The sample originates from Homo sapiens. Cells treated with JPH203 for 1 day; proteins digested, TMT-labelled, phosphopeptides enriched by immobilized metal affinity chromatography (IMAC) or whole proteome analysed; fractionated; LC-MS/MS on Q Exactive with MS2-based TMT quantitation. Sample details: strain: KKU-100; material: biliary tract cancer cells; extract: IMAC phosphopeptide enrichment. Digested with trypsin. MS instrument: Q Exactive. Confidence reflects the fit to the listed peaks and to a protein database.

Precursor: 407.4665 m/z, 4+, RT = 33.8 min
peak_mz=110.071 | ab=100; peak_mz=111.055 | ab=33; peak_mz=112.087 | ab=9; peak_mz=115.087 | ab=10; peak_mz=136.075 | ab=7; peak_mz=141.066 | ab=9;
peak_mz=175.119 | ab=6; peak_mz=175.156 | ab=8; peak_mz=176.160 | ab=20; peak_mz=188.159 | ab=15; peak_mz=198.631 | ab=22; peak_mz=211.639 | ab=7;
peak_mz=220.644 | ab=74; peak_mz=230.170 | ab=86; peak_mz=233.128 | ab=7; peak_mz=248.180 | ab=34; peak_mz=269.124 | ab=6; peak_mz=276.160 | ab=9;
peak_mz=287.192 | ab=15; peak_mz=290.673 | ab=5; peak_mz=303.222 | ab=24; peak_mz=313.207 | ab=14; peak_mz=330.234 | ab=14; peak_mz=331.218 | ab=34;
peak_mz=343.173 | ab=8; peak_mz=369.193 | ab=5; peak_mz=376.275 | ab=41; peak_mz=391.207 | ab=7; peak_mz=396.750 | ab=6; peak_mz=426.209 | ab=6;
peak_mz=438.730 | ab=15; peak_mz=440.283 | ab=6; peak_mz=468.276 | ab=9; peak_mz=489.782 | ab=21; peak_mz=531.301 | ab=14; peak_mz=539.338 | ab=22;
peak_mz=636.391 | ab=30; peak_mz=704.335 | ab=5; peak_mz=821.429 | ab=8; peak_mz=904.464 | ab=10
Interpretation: (+229.16)-THT(+79.97)GERPYK(+229.16), high, 99%
Elemental formula: C63[13C]8H114N17[15N]2O22P
Monoisotopic mass: 1625.8333 Da
Precursor mass error: +2.2 ppm
Matched intensity: 55%
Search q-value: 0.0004
Observed mass: 1625.837 Da
Order not shown by the fragments: G4-E5
What each peak is:
mz,ion
110.07,H immonium
112.09,R-NH3 immonium
136.08,Y immonium
230.17,cleaved tag
276.16,b3-H3PO4²⁺
303.22,a1
331.22,b1
343.17,internal GER
369.19,b5-H3PO4²⁺
376.28,y1
396.75,y4²⁺
440.28,a2
468.28,b2
489.78,y6²⁺
531.30,y7-H3PO4²⁺
539.34,y2
636.39,y3